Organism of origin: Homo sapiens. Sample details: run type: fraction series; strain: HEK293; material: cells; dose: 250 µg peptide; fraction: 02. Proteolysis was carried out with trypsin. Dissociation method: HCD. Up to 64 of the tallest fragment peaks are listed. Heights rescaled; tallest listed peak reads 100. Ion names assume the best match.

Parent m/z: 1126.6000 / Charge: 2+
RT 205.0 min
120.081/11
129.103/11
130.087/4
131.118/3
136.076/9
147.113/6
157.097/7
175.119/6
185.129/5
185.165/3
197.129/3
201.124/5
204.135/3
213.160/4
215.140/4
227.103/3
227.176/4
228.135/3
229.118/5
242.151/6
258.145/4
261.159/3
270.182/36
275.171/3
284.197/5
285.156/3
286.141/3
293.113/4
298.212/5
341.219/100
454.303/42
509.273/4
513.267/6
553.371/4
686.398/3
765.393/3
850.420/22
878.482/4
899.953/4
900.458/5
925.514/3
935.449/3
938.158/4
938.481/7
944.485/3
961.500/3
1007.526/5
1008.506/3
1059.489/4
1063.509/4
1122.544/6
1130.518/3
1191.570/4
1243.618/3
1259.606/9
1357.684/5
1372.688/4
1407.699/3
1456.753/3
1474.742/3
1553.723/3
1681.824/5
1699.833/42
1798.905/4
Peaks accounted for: y1 +K = 147.113; y2 +Q = 275.171; y4 +SF = 509.273; y6 +QQ = 765.393; y7 +L = 878.482; y8 +E = 1007.526; y9 +D = 1122.544; y10 +H = 1259.606; y11 +I = 1372.688; y14 +PET = 1699.833; y14^2 = 850.420; y15 +V = 1798.905; y15^2 = 899.953; b1 +(carb)-I = 157.097; b2 +L = 270.182; b3 +A = 341.219; b4 +L = 454.303; b5 +V = 553.371; y1-17 = 130.087; y2-17 = 258.145; y14-18 = 1681.824; a1 = 129.103; int. LA = 185.129; int. LV-28 = 185.165; int. VP = 197.129; int. LV = 213.160; int. TI = 215.140; int. PE = 227.103; int. LQ = 242.151; int. ALV = 284.197; int. LAL = 298.212; imm. F = 120.081; y15^2 isotope = 900.458
Top candidate: (carb)-ILALVPETIHDELQQSFQK
Assignment confidence: very strong, 99%
Alternative assignments: nothing close
Mods: carbamylation on the N-terminus | Share of listed intensity explained: 77% | Bond coverage: 14 of 18 | Source protein: DNA primase small subunit (PRIM1, P49642) | Species: Homo sapiens | Precursor neutral mass: 2251.185 Da